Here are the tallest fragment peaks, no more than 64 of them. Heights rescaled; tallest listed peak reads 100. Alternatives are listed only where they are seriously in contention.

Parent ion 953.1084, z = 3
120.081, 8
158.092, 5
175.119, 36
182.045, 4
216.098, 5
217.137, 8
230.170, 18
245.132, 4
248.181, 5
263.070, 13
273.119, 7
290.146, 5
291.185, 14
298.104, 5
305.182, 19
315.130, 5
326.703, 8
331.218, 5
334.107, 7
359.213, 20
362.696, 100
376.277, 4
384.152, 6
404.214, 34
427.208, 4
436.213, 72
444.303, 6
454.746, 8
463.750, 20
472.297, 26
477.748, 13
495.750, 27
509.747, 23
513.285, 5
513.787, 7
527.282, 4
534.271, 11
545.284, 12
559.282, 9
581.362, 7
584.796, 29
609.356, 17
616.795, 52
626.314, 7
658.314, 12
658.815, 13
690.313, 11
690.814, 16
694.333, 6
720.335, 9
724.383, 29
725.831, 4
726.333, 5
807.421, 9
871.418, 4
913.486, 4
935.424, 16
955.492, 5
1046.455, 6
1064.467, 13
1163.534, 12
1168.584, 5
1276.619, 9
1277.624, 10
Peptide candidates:
* (+229.16)-ELHDM(+15.99)FVDM(+15.99)AMLVESQGEMIDR, 95%
Formula: C117[13C]4H194N29[15N]O41S4 | Precursor mass error: +1.0 ppm | Backbone bonds with an ion: 18 of 21 | Observed mass: 2856.303 Da | Residues the ladder does not order: S15-Q16, G17-E18, M19-I20
Assigned peaks:
120.081, 8 <Imm-F>
158.092, 5 <y1-NH3>
175.119, 36 <y1>
182.045, 4 <n/a>
216.098, 5 <SQ internal>
217.137, 8 <ML-CO internal>
230.170, 18 <intact tag>
245.132, 4 <ML internal>
248.181, 5 <n/a>
263.070, 13 <DM(+15.99) internal>
273.119, 7 <y2-NH3>
290.146, 5 <y2>
291.185, 14 <n/a>
298.104, 5 <n/a>
305.182, 19 <b3^2>
315.130, 5 <QGE internal>
326.703, 8 <n/a>
331.218, 5 <a1>
334.107, 7 <DM(+15.99)A internal>
359.213, 20 <b1>
362.696, 100 <b4^2>
376.277, 4 <n/a>
384.152, 6 <n/a>
404.214, 34 <n/a>
427.208, 4 <b5-H2O^2>
436.213, 72 <b5^2>
444.303, 6 <a2>
454.746, 8 <n/a>
463.750, 20 <n/a>
472.297, 26 <b2>
477.748, 13 <n/a>
495.750, 27 <n/a>
509.747, 23 <b6^2>
513.285, 5 <n/a>
513.787, 7 <n/a>
527.282, 4 <n/a>
534.271, 11 <y4>
545.284, 12 <n/a>
559.282, 9 <b7^2>
581.362, 7 <a3>
584.796, 29 <n/a>
609.356, 17 <b3>
616.795, 52 <b8^2>
626.314, 7 <n/a>
658.314, 12 <n/a>
658.815, 13 <n/a>
690.313, 11 <b9^2>
690.814, 16 <b9^2+i>
694.333, 6 <n/a>
720.335, 9 <y6>
724.383, 29 <b4>
725.831, 4 <b10^2>
726.333, 5 <b10^2+i>
807.421, 9 <b5-CH4SO>
871.418, 4 <b5>
913.486, 4 <n/a>
935.424, 16 <y8>
955.492, 5 <n/a>
1046.455, 6 <y9-H2O>
1064.467, 13 <y9>
1163.534, 12 <y10>
1168.584, 5 <b8-CH4SO>
1276.619, 9 <y11>
1277.624, 10 <y11+i>

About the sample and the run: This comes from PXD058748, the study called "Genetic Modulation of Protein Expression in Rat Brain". This sample is of Rattus norvegicus origin. Digestion was done with trypsin. Instrument: Orbitrap Fusion, HCD.